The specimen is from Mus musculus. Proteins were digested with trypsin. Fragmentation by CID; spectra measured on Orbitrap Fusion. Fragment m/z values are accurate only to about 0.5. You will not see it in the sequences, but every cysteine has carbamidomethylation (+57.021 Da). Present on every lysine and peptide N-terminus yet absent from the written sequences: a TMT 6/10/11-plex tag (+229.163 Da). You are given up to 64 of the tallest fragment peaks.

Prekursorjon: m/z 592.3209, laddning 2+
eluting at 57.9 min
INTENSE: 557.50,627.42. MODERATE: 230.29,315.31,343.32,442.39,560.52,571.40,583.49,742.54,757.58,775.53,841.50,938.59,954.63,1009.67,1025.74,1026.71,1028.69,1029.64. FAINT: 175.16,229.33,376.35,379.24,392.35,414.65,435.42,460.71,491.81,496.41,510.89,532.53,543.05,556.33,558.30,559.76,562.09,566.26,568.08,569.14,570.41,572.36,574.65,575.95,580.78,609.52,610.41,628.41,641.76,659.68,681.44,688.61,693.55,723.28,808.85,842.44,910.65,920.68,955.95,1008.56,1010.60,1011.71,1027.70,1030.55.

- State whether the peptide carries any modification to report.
  No, there is none to report.

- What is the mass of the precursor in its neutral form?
  Applying (m/z − 1.00728) × 2 yields 1182.627 Da.

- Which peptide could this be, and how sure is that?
  IVDMSYAR
Assignment confidence: confident

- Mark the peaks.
  627.42: y(5)
557.50: b(3)
841.50: y(7)
1009.67: b(7)
583.49: precursor-H2O^2
775.53: b(5)
938.59: b(6)
343.32: b(1)
757.58: b(5)-H2O
742.54: y(6)
315.31: a(1)
442.39: b(2)
688.61: b(4)
628.41: y(5) 13C
609.52: y(5)-H2O
496.41: y(4)
842.44: y(7) 13C
920.68: b(6)-H2O
175.16: y(1)
910.65: a(6)
392.35: y(3)-NH3
1010.60: b(7) 13C

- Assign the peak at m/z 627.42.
  m/z 627.42, ion y(5), the last 5 residues (MSYAR), charge 1+.

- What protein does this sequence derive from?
  Prostaglandin reductase-3 (Ptgr3, Q8BGC4), residues 12 to 19.

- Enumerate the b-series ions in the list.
  b1, b2, b3, b4, b5, b6 and b7.

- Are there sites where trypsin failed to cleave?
  No site was missed.